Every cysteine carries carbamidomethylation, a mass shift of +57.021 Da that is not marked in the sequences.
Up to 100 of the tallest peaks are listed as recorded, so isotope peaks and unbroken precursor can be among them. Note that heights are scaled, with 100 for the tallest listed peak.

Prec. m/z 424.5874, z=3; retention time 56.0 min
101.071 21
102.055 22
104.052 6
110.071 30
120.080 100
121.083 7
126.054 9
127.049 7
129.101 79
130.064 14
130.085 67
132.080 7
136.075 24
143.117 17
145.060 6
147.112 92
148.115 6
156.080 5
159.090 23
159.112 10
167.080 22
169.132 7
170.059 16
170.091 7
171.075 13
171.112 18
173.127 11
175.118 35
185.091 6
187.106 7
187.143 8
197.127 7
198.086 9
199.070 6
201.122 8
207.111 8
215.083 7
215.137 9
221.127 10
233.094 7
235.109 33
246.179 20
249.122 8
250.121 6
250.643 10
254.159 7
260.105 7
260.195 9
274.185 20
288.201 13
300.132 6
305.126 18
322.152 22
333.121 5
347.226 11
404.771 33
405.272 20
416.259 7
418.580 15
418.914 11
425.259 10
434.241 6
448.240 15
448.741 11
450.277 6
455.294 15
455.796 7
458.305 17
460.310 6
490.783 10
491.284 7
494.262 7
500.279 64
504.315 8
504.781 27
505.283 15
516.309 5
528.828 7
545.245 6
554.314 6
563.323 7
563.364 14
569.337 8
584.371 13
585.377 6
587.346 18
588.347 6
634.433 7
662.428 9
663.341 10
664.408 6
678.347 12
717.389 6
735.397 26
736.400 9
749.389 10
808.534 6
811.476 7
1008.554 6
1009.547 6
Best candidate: QSFTPRPVLVK
P(correct): 99%
Elemental formula: C59H98N16O15; Precursor mass error: +0.5 ppm; Intensity explained: 43%; Bonds covered: 5 of 10; Observed mass: 1270.740 Da; Residues whose order the peaks leave open: Q1-S2, P5-L9
Assigned peaks:
101.071	a(1)
120.080	Imm-F
121.083	Imm-F iso1
129.101	y(1)-H2O
130.085	y(1)-NH3
147.112	y(1)
148.115	y(1) iso1
198.086	b(2)-H2O
199.070	b(2)-NH3
246.179	y(2)
404.771	y(7)^2+
405.272	y(7)^2+ iso1
418.580	precursor-H2O^3+
418.914	precursor-H2O^3+ iso1
448.240	b(8)-H2O^2+
448.741	b(8)-H2O^2+ iso1
450.277	int(PRPV)
455.294	y(8)^2+
455.796	y(8)^2+ iso1
504.781	b(9)-H2O^2+
505.283	b(9)-H2O^2+ iso1
528.828	y(9)^2+
554.314	b(10)-H2O^2+
563.323	b(10)^2+
563.364	int(PRPVL)
662.428	int(PRPVLV)
808.534	y(7)
1008.554	b(9)-H2O
1009.547	b(9)-NH3

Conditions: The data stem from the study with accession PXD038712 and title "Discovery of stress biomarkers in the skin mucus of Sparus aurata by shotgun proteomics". Taxon: Sparus aurata. Recorded for this sample: material: skin mucus; treatment: hypoxia. Cleavage enzyme: trypsin. Which instrument? Q Exactive.